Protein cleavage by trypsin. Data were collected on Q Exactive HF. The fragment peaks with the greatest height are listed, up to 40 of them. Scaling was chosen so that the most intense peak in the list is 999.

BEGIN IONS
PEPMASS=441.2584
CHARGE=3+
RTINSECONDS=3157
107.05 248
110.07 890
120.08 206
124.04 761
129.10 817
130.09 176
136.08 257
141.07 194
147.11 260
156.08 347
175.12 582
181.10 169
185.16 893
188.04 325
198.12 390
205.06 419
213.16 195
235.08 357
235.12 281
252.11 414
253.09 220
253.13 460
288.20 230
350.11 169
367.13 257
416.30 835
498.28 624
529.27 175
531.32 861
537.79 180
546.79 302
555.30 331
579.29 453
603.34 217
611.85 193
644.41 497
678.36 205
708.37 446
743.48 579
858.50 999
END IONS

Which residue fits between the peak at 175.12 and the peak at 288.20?
The peaks are 113.08 apart, matching leucine or isoleucine (L/I) with residue mass 113.08.

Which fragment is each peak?
110.07 is immonium H | 175.12 is y1 | 185.16 is a2 | 213.16 is b2 | 252.11 is int NH | 253.09 is int HD | 288.20 is y2 | 367.13 is int NHD | 416.30 is y3 | 498.28 is y8^2+ | 531.32 is y4 | 546.79 is y9-NH3^2+ | 555.30 is y9^2+ | 579.29 is b5 | 603.34 is y10-NH3^2+ | 611.85 is y10^2+ | 644.41 is y5 | 678.36 is b6 | 743.48 is y6 | 858.50 is y7

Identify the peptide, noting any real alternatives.
VLNHDVIDKLR (0.99)